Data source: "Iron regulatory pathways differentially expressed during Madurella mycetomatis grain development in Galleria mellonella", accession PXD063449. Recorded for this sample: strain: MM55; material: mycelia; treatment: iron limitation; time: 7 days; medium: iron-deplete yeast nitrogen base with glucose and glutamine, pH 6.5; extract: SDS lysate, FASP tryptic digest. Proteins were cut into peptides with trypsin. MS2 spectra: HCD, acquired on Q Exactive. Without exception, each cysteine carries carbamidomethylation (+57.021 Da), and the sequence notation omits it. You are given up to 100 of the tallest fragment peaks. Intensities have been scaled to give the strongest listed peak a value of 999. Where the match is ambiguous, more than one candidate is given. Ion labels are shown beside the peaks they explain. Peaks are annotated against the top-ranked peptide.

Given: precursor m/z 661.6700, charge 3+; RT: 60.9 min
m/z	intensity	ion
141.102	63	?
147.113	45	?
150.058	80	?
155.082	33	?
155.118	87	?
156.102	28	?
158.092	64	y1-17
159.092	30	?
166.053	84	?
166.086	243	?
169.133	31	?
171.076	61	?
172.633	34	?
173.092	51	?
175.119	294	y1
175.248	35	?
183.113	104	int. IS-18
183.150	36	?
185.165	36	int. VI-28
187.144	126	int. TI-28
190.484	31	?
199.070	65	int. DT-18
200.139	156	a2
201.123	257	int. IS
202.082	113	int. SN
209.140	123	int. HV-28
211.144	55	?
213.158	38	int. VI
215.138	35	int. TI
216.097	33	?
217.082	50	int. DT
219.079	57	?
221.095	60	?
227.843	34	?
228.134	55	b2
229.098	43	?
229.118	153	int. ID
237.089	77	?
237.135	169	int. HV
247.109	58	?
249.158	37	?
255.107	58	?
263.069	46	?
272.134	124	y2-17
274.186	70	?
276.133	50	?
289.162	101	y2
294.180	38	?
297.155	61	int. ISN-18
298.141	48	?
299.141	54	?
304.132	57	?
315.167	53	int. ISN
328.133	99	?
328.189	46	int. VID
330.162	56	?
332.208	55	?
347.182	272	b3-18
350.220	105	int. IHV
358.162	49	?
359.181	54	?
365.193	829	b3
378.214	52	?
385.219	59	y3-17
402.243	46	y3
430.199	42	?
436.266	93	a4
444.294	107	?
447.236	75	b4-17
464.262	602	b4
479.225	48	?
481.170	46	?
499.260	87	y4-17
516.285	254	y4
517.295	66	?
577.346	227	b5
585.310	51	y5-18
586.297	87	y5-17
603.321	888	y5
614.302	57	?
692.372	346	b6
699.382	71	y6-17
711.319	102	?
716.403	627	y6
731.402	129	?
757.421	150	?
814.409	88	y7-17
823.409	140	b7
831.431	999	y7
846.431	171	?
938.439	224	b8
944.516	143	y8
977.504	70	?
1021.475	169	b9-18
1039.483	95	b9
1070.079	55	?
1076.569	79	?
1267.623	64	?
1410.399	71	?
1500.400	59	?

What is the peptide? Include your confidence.
NIHVIDMDTIDISNLNR
Match probability: 99%

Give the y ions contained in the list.
y1, y2, y3, y4, y5, y6, y7 and y8.